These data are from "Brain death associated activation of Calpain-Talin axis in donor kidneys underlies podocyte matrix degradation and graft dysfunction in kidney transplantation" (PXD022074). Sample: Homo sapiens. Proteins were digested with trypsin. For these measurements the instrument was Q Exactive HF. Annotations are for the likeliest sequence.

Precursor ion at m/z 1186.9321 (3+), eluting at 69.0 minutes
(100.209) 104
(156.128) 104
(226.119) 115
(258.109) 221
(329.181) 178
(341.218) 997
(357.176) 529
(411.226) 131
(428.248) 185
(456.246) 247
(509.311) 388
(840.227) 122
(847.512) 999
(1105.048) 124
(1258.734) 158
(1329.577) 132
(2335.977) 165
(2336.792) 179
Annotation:
341.22 → y3 +PPK
509.31 → y5 +PA
847.51 → y8 +PQL
1258.73 → y12
258.11 → b3 +AGE
357.18 → b4 +V
456.25 → b5 +V
329.18 → a4
428.25 → a5
226.12 → int(PQ)
Candidates:
1. AGEVVPPAM(ox)YQFSQYVC(cam)QQTGLQIPQLPAPPK (tentative, 60%)